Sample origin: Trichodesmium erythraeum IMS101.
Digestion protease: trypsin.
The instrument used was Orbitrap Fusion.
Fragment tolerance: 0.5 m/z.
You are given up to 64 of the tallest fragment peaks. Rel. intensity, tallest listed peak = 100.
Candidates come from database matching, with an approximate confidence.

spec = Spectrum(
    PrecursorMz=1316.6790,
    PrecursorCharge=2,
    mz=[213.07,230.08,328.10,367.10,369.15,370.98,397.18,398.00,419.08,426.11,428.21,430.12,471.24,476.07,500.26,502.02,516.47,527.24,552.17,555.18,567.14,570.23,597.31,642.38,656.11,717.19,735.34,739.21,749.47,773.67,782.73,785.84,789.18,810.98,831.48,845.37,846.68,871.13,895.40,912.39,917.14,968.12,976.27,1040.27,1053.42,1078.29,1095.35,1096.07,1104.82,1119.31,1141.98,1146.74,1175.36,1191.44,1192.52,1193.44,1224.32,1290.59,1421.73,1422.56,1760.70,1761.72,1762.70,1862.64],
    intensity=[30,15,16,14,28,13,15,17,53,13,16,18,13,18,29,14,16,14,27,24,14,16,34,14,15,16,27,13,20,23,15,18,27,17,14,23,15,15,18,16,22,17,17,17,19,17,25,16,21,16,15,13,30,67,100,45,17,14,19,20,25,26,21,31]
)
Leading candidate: LVLAMGGETPIEMVPGAAEYAIPFR
Conf.: strong
Mods: none
Mass error: -0.2 ppm
Matched intensity: 26%
Bonds covered: 9 of 24
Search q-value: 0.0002
Precursor neutral mass: 2631.343 Da
Residues whose order the peaks leave open: L1-V2, L3-A4, M5-G7, E8-T9, P10-E12, P15-A18, E19-I22, P23-R25
Identified fragments:
* 213.07 = b2
* 369.15 = a4
* 397.18 = b4
* 419.08 = y3
* 500.26 = a5
* 567.14 = b6-H2O
* 642.38 = b7
* 895.40 = y7
* 1191.44 = y11
* 1290.59 = y12
* 1421.73 = y13
* 1422.56 = y13 iso1
* 1760.70 = y16
* 1761.72 = y16 iso1